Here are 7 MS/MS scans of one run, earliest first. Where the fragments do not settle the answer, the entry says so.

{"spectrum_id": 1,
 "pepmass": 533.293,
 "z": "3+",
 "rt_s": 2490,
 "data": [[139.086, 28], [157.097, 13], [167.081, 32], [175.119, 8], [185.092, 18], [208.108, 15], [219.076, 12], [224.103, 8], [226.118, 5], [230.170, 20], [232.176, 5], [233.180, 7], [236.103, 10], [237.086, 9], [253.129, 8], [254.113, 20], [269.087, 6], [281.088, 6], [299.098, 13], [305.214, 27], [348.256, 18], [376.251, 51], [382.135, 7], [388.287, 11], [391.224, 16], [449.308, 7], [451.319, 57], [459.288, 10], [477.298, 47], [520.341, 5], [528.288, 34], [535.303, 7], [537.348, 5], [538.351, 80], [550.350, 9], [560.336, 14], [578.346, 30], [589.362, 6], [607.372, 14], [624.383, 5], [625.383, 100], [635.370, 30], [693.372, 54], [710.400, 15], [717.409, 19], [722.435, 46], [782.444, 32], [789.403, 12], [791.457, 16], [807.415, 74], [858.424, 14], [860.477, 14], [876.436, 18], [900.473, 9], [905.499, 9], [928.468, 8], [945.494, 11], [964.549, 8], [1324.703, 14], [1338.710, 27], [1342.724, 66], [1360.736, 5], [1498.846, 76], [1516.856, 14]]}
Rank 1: [TMTpro]-ATTDNS[Dehydrated]PSSK[TMTpro]
Posterior probability: 90%
Could also be: none
Molecular formula: C55[13C]14H114N14[15N]4O24
Theoretical neutral mass: 1596.8604 Da
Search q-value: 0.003
Peaks accounted for: S[Dehydrated]P-28 internal (139.086); PS-28 internal (157.097); S[Dehydrated]P internal (167.081); PS internal (185.092); S[Dehydrated]PS-18 internal (236.103); S[Dehydrated]PS internal (254.113); DNS[Dehydrated]-18 internal (281.088); DNS[Dehydrated] internal (299.098); tag ion (305.214); a1 (348.256); b1 (376.251); a2 (449.308); y1 (451.319); b2-18 (459.288); b2 (477.298); y2-18 (520.341); y2 (538.351); a3 (550.350); b3-18 (560.336); b3 (578.346); y3-18 (607.372); y3 (625.383); b4 (693.372); y4 (722.435); b5-18 (789.403); y5 (791.457); b5 (807.415); b6-18 (858.424); b6 (876.436); y6 (905.499)

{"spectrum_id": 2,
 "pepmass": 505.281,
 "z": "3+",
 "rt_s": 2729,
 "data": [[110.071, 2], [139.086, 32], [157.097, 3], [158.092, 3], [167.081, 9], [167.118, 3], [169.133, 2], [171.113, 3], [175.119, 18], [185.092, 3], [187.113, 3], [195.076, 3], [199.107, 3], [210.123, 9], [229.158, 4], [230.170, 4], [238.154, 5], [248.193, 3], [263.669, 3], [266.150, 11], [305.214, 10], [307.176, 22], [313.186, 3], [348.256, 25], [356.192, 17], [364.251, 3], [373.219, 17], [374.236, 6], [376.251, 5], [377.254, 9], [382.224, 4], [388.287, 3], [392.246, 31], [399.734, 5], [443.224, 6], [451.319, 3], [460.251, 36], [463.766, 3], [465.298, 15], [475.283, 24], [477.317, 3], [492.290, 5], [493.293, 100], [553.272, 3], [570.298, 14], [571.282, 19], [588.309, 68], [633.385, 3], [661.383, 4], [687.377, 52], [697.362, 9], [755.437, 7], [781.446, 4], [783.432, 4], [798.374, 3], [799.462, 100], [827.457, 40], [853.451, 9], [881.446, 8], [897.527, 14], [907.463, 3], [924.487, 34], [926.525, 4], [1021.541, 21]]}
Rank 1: [TMTpro]-STPAS[Dehydrated]PVQSPTR
Posterior probability: 90%
Could also be: none
Molecular formula: C59[13C]7H109N17[15N]2O21
Theoretical neutral mass: 1512.8221 Da
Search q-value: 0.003
Peaks accounted for: S[Dehydrated]P-28 internal (139.086); SP-28 internal (157.097); y1-17 (158.092); S[Dehydrated]P internal (167.081); TP-28 internal (171.113); y1 (175.119); SP internal (185.092); y3^2 (187.113); TP internal (199.107); S[Dehydrated]PV internal (266.150); tag ion (305.214); y3-17 (356.192); a1 (364.251); y3 (373.219); b1 (392.246); y4-17 (443.224); y4 (460.251); a2 (465.298); b2-18 (475.283); b2 (493.293); y5-18 (570.298); y5-17 (571.282); y5 (588.309); a4 (633.385); b4 (661.383); y6 (687.377); a6 (799.462); b6 (827.457); y8 (853.451); y9-17 (907.463); y9 (924.487); b7 (926.525); y10 (1021.541)

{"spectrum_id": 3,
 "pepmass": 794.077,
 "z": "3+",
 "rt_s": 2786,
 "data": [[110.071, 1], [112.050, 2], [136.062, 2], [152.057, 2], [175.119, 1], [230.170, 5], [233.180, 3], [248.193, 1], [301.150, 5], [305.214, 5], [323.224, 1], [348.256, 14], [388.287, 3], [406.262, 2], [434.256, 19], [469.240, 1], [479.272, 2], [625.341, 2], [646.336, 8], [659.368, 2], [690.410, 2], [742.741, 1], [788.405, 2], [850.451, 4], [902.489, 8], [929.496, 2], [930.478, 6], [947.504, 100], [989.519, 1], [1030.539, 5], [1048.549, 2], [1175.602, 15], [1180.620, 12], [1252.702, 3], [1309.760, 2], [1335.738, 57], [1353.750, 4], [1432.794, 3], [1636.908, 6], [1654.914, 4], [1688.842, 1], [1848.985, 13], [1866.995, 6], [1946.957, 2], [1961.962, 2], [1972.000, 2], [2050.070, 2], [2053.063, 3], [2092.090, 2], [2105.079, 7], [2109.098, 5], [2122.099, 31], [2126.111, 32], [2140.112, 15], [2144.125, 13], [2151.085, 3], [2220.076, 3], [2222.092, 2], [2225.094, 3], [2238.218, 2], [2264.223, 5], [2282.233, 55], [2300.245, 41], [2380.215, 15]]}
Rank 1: [TMTpro]-EPDSSK[TMTpro]T[Phospho]PPQRPAPQG
Posterior probability: 50%
Could also be: [TMTpro]-EPDS[Phospho]SK[TMTpro]TPPQRPAPQG, probability 30%; [TMTpro]-EPDSS[Phospho]K[TMTpro]TPPQRPAPQG, probability 15%
Peaks accounted for under the best match: y3 (301.150); tag ion (305.214); a1 (406.262); b1 (434.256); y5 (469.240); PPQR internal (479.272); y6 (625.341); b3 (646.336); precursor-17^3 (788.405); y8 (850.451); y9-17 (930.478); y9 (947.504); y10-98 (1030.539); b6 (1252.702); b7-98 (1335.738); b8-98 (1432.794); y13-98 (1636.908); y15-98 (1848.985); y15 (1946.957); precursor (2380.215)

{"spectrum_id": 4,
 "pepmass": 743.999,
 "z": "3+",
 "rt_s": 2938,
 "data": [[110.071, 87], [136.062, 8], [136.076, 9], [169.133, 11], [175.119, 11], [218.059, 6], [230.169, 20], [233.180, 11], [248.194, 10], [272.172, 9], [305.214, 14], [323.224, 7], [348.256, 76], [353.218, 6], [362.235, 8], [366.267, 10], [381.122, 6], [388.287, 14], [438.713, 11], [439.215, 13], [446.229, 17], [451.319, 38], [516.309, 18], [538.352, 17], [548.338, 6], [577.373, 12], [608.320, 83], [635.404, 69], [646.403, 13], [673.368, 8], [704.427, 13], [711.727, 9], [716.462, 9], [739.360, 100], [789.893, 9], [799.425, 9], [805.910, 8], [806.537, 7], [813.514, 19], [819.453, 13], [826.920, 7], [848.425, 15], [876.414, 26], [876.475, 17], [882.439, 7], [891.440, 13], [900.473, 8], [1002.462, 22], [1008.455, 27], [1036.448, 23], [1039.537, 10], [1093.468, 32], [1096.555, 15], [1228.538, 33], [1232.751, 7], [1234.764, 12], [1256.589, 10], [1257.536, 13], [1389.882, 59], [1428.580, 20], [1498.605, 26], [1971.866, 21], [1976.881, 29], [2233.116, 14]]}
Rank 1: [TMTpro]-TSDMHC[Carbamidomethyl]GYGDS[Phospho]PSK[TMTpro]
Posterior probability: 99%
Could also be: none
Molecular formula: C77[13C]14H143N20[15N]4O34PS2
Theoretical neutral mass: 2228.9729 Da
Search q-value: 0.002
Peaks accounted for: Imm-H (110.071); Imm-Y (136.076); C[Carbamidomethyl]G internal (218.059); tag ion (305.214); C[Carbamidomethyl]GY internal (381.122); b5^2 (438.713); y1 (451.319); y2 (538.352); b3 (608.320); y3 (635.404); y4-98 (704.427); b4 (739.360); y5-98 (819.453); a5 (848.425); b5 (876.414); y6-98 (876.475); a6 (1008.455); b6 (1036.448); y7-98 (1039.537); b7 (1093.468); y8-98 (1096.555); y9-98 (1256.589); b10 (1428.580)

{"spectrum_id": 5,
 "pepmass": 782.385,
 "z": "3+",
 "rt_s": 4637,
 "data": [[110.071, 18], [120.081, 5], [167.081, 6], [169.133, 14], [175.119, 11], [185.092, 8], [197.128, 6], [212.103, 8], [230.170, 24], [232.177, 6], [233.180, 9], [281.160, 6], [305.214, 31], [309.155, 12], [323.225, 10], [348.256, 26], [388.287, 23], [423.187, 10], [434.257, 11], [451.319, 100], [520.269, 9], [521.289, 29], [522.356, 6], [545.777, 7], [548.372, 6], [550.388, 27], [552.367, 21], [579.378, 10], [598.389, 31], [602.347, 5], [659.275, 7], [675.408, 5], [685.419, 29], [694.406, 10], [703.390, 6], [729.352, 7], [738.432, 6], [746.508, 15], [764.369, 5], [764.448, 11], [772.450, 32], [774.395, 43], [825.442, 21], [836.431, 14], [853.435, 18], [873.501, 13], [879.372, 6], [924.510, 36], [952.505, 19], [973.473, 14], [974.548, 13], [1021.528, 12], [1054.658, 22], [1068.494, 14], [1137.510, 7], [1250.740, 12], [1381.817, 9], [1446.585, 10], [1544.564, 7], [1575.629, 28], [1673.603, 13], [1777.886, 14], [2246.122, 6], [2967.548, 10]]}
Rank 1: [TMTpro]-ESPSS[Phospho]PVSSETTSSFK[TMTpro]
Posterior probability: 70%
Could also be: [TMTpro]-ESPS[Phospho]SPVSSETTSSFK[TMTpro], probability 30%
Peaks accounted for under the best match: Imm-F (120.081); tag ion (305.214); TSSF internal (423.187); b1 (434.257); y1 (451.319); b2 (521.289); y2 (598.389); y3 (685.419); y4 (772.450); b5-98 (774.395); y5 (873.501); y6 (974.548); b7 (1068.494); b8-18 (1137.510)

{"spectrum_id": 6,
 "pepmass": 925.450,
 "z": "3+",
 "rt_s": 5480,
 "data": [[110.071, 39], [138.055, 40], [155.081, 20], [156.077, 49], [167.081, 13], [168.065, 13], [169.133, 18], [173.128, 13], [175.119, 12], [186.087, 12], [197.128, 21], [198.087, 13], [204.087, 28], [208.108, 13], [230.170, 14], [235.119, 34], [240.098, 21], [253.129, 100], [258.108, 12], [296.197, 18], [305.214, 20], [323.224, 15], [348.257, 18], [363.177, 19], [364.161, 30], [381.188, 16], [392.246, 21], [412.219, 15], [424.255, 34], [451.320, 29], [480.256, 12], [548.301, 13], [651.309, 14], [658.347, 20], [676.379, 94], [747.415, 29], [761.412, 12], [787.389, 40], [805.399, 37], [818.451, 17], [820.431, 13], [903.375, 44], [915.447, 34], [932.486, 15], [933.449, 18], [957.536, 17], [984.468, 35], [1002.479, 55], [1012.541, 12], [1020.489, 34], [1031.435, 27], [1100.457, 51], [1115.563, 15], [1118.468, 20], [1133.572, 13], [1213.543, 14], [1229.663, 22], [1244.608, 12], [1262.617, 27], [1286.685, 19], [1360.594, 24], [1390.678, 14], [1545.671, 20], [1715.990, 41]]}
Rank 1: [TMTpro]-SSS[Phospho]QEQSLEQGPSLNAAPVVQPH
Posterior probability: 60%
Could also be: [TMTpro]-SS[Phospho]SQEQSLEQGPSLNAAPVVQPH, probability 40%
Peaks accounted for under the best match: Imm-H (110.071); GP internal (155.081); y1 (156.077); PV-28 internal (169.133); QG internal (186.087); PV internal (197.128); y2-18 (235.119); QE-18 internal (240.098); y2 (253.129); QE internal (258.108); PVV internal (296.197); tag ion (305.214); y3-18 (363.177); y3-17 (364.161); y3 (381.188); b1 (392.246); PSLN internal (412.219); PVVQ internal (424.255); y4 (480.256); b3-98 (548.301); y6 (676.379); y7 (747.415); b5-98 (805.399); y8 (818.451); y16-17^2 (820.431); b5 (903.375); y9 (932.486); b7-98 (1020.489); b6 (1031.435); b7-18 (1100.457); b7 (1118.468); b8-98 (1133.572); b8-18 (1213.543); y12 (1229.663); b9-98 (1262.617); y13 (1286.685); b9 (1360.594); b10-98 (1390.678); b11 (1545.671)

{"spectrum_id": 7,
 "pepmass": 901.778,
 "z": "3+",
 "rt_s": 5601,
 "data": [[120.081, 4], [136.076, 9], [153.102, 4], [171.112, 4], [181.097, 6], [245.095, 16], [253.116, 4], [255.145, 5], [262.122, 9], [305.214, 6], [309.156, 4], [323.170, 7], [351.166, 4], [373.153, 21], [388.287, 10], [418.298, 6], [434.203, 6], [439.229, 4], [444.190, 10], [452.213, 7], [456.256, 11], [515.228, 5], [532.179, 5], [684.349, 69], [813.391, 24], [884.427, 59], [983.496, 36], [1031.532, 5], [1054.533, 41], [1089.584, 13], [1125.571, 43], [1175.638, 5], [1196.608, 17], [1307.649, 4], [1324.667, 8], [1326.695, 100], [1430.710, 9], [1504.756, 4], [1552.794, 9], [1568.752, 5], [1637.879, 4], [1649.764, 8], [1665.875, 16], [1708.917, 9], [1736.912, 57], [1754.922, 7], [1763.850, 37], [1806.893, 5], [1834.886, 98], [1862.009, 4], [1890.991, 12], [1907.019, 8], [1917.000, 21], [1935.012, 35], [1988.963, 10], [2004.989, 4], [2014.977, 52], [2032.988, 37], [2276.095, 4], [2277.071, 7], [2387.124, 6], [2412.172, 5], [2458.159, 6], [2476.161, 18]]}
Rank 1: [TMTpro]-GTPELAPT[Phospho]PMQAAAVAEPMPSPR
Posterior probability: 70%
Could also be: [TMTpro]-GT[Phospho]PELAPTPMQAAAVAEPMPSPR, probability 20%
Peaks accounted for under the best match: y2-17 (255.145); tag ion (305.214); y8-17^2 (434.203); y4-17 (439.229); y4 (456.256); y6 (684.349); y7 (813.391); y8 (884.427); y9 (983.496); y10 (1054.533); y11 (1125.571); y12 (1196.608); y13-17 (1307.649); y13 (1324.667)

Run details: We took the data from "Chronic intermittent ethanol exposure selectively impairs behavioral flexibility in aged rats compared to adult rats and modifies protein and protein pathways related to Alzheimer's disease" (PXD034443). The analysed material came from Rattus norvegicus. Sample conditions: material: hippocampus; time: aged (70 weeks old at start); extract: phosphopeptide enrichment; tmt mix: ethanol gavage and water gavage rats; fraction: 5. Protease for the digest: trypsin. Run on Q Exactive HF.